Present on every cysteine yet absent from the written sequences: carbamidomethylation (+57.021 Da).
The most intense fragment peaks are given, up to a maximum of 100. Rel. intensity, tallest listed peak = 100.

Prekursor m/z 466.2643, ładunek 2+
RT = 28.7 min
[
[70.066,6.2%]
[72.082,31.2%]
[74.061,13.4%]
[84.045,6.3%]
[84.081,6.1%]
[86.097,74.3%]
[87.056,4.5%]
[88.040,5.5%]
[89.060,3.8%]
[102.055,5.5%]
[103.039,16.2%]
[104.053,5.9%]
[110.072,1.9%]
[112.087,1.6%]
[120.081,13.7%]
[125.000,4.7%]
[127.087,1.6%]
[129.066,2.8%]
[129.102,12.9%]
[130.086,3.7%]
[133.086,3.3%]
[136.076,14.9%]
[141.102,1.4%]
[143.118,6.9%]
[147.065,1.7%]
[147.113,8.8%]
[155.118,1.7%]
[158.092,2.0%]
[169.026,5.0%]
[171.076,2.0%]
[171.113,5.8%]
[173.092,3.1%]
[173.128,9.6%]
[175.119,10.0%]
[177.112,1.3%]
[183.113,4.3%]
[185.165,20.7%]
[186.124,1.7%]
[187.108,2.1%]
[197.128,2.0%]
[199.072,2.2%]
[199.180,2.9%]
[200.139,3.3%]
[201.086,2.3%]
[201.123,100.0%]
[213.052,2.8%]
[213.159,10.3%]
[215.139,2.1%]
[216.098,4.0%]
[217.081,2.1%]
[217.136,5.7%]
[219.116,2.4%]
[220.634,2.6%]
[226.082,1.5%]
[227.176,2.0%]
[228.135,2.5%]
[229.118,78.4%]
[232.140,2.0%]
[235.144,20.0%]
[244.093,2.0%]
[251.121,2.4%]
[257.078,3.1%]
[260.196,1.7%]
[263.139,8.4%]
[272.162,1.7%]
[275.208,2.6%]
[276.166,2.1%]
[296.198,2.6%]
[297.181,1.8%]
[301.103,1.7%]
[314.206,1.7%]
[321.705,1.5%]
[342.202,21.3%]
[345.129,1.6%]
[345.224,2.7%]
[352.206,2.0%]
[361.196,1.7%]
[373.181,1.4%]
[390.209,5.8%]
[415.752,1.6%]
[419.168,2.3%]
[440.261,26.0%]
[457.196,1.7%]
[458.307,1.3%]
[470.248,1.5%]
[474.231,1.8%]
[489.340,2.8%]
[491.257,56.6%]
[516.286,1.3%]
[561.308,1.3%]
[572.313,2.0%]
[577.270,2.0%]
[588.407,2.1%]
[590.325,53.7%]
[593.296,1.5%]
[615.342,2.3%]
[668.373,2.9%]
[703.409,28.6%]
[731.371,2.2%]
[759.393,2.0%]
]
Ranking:
1. DLLVTNTR 99%
Modifications: none | Calculated mass: 930.5134 Da | Error: +0.6 ppm | Share of listed intensity explained: 63% | Bond coverage: 6 of 7 | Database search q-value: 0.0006 | Protein: Receptor-type tyrosine-protein phosphatase alpha (PTPRA, P18433) | Position in protein: 675-682 | Protein's organism: Homo sapiens | Neutral mass: 930.514 Da | Order not shown by the fragments: D1-L2
Assignments:
175.119 → y(1)
276.166 → y(2)
390.209 → y(3)
491.257 → y(4)
590.325 → y(5)
703.409 → y(6)
352.206 → y(6)++
229.118 → b(2)
342.202 → b(3)
158.092 → y(1)-NH3
373.181 → y(3)-NH3
474.231 → y(4)-NH3
572.313 → y(5)-H2O
88.040 → a(1)
201.123 → a(2)
314.206 → a(3)
185.165 → internal LV-CO
199.180 → internal LL-CO
213.159 → internal LV
216.098 → internal TN
227.176 → internal LL
72.082 → imm. V
74.061 → imm. T
86.097 → imm. L/I
87.056 → imm. N
112.087 → imm. R-NH3

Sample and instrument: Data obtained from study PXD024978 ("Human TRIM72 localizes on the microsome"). In terms of species, the sample is from Homo sapiens. The study asks which vesicles human TRIM72 binds when it is overexpressed in cells. Strep-tagged human TRIM72 was expressed in HEK293T cells and affinity purified, and the microvesicle-containing size exclusion fraction was profiled by proteomics, followed by gene ontology analysis. There is one run and no group comparison. Streptactin affinity purification of 2xStrep-TRIM72 from HEK293T, Superose 6 SEC; microvesicle fraction lysed in SDS, FASP trypsin digest; nano-LC C18 Q Exactive top10 DDA; SEQUEST search of human UniProt. Conditions of this sample: strain: HEK293T; material: TRIM72-bound microvesicle fraction (size exclusion chromatography); genotype: overexpression of 2xStrep-tagged human TRIM72; time: 48 h after transfection; extract: streptactin affinity purification and size exclusion fraction, FASP digest. Proteolysis was carried out with trypsin. The fragmentation method was HCD, and the measurements were made on Q Exactive.